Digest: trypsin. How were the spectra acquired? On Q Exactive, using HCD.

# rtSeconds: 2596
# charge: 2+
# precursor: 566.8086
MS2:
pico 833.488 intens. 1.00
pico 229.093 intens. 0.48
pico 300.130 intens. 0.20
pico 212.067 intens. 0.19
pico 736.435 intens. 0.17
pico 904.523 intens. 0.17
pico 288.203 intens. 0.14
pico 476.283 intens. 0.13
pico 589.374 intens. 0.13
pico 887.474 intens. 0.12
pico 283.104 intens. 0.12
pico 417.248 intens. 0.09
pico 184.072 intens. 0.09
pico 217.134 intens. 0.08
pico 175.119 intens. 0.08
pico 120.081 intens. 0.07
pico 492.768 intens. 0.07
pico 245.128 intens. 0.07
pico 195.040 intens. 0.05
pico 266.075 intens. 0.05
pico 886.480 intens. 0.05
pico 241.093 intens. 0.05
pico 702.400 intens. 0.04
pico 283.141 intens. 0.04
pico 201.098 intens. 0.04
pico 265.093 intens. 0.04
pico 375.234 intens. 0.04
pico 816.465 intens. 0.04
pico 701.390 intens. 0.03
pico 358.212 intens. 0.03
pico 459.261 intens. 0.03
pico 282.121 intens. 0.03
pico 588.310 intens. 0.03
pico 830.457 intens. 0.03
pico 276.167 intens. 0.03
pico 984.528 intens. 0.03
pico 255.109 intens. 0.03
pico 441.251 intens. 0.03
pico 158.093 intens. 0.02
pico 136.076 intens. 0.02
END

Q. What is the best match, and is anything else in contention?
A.
- NNAPFLTVTR - 0.99

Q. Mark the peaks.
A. F immonium at 120.081 | y1-NH3 at 158.093 | y1 at 175.119 | a2 at 201.098 | b2-NH3 at 212.067 | int(PF-CO) at 217.134 | b2 at 229.093 | int(PF) at 245.128 | y2 at 276.167 | b3-H2O at 282.121 | b3-NH3 at 283.104 | int(NAP) at 283.141 | b3 at 300.130 | y3-NH3 at 358.212 | y3 at 375.234 | y7^2 at 417.248 | y4-NH3 at 459.261 | y4 at 476.283 | y6 at 736.435 | y7-NH3 at 816.465 | y7 at 833.488 | y8 at 904.523